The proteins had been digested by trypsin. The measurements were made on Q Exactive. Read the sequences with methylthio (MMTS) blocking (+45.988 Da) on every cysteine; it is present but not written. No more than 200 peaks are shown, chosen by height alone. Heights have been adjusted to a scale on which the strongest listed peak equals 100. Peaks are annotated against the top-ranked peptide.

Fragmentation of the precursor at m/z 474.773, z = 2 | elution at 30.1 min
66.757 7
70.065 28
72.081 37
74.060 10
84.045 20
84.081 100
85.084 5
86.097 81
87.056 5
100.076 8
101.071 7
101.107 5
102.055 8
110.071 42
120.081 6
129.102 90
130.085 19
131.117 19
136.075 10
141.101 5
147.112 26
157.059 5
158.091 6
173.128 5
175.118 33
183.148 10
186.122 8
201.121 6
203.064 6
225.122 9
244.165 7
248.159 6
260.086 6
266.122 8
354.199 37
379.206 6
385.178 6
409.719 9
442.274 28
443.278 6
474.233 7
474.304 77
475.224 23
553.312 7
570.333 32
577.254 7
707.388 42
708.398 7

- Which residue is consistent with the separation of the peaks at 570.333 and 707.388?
  The peaks are 137.055 apart, matching histidine (H) with residue mass 137.059.

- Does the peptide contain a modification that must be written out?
  No modifications to list.

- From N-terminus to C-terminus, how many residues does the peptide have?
  Its length is 8 residues.

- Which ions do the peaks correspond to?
  175.118 y1 +R; 442.274 y4 +GPL; 570.333 y5 +Q; 707.388 y6 +H; 354.199 y6^2; 379.206 b3 +LQH; 158.091 y1-NH3; 409.719 y7-NH3^2; 225.122 b2-NH3; 266.122 internal QH; 70.065 imm. P; 84.045 imm. Q-NH3; 86.097 imm. L/I; 101.071 imm. Q; 110.071 imm. H; 443.278 y4 isotope; 708.398 y6 isotope

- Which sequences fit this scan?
  LQHQGPLR
Estimated confidence: 95%

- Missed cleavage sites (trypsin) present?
  The peptide contains none.

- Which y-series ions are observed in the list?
  y1, y4, y5 and y6.

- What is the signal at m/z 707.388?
  For m/z 707.388, the assignment is y6: the last 6 residues (HQGPLR), charge 1+.